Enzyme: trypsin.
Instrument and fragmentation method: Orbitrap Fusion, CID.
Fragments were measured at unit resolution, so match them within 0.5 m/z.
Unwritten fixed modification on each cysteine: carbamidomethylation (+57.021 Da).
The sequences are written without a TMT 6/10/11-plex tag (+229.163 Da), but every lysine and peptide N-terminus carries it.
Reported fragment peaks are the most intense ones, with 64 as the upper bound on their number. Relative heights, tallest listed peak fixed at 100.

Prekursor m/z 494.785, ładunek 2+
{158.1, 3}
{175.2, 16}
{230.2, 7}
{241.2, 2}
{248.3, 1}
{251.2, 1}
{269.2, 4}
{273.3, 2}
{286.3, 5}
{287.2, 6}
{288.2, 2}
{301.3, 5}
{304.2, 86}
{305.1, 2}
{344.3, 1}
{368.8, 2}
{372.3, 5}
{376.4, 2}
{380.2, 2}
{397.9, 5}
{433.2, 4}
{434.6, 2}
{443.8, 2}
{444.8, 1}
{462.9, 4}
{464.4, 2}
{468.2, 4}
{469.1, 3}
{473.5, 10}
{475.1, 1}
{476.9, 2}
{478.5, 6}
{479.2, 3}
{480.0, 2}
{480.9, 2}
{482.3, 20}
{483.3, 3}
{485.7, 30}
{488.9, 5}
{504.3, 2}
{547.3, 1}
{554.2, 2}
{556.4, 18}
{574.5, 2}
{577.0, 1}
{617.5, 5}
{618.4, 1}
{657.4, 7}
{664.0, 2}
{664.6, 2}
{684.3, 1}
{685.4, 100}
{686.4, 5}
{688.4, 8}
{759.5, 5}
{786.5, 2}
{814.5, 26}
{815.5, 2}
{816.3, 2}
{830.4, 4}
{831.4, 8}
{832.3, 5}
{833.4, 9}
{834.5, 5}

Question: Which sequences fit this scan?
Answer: AALAEER (firm)

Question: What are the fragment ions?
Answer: y1-NH3 at 158.1 | y1 at 175.2 | a1 at 273.3 | y2-H2O at 286.3 | y2-NH3 at 287.2 | b1 at 301.3 | y2 at 304.2 | b2 at 372.3 | y3 at 433.2 | p-H2O 2+ at 485.7 | y4 at 504.3 | b4 at 556.4 | y5 at 617.5 | y5 isotope at 618.4 | b5 at 685.4 | b5 isotope at 686.4 | y6 at 688.4 | b6 at 814.5 | b6 isotope at 815.5

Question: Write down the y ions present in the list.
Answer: y1, y2, y3, y4, y5 and y6.

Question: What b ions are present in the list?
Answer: b1, b2, b4, b5 and b6.